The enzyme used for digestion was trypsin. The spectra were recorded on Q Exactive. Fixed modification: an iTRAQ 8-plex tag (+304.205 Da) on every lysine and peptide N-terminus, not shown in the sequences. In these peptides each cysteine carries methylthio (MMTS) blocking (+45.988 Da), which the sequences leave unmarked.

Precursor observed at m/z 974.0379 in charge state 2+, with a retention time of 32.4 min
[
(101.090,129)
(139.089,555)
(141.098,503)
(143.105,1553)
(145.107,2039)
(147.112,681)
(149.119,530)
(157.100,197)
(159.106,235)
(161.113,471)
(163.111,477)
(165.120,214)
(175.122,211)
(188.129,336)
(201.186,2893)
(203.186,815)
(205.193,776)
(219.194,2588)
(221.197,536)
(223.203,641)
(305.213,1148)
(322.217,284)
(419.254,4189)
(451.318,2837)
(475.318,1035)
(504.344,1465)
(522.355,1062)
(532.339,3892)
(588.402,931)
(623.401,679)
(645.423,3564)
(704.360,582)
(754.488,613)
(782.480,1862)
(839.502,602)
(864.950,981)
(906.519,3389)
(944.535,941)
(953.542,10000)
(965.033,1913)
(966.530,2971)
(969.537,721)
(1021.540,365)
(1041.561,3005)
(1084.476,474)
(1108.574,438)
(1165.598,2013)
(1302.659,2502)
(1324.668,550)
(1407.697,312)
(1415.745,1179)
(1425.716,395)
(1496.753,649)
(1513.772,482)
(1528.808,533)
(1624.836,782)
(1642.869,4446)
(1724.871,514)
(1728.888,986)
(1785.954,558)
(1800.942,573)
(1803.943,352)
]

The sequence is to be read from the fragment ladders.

The neutral mass of the precursor (m/z 974.0379, 2+) is 1946.061 Da.

y ions in order from the C-terminus, measured from water plus a proton (19.018):
y1 451.318: +432.300 = K(+304.21)
y2 522.355: +71.037 = A
y3 623.401: +101.046 = T
y 906.519: +283.118 = a gap that fits P + W (order open)
y 1021.540: +115.021 = D
y 1108.574: +87.034 = S
y 1165.598: +57.024 = G
y 1302.659: +137.061 = H
y 1415.745: +113.086 = L/I
Final y -> MH+: 531.32 = a gap that fits L/I + N, or Q + V, after taking off the terminal +304.21 (order open)

b series from the N-terminal end, starting value H+ (1.007):
b1 419.254: +418.247 = N with the terminal +304.21
b2 532.339: +113.085 = L/I
b3 645.423: +113.084 = L/I
b4 782.480: +137.057 = H
b5 839.502: +57.022 = G
b7 1041.561: +202.059 = a gap that fits A + M, or D + S (order open)
b 1324.668: +283.107 = a gap of unknown composition
b 1425.716: +101.048 = T
b 1496.753: +71.037 = A
Final b -> MH+ less water: 432.30 = K(+304.21)

Reading, N- to C-terminus: NLLHGSD<gap 283.107>TAK (unresolved stretches are given as masses). I and L are not distinguished.

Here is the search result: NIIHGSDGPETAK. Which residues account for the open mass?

283.107: GPE, 283.117 by calculation
Peptide mass: 1946.068 Da (calculated).

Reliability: high
Ions assigned: 451.32 is y1, 522.36 is y2, 623.40 is y3, 906.52 is y6, 1021.54 is y7, 1108.57 is y8, 1165.60 is y9, 1302.66 is y10, 1415.75 is y11, 1528.81 is y12, 419.25 is b1, 532.34 is b2, 645.42 is b3, 782.48 is b4, 839.50 is b5, 1041.56 is b7, 1324.67 is b10, 1425.72 is b11, 1496.75 is b12, 1407.70 is b11-H2O, 704.36 is b11-H2O^2, 504.34 is a2, 754.49 is a4, 965.03 is prec-H2O^2, 305.21 is intact tag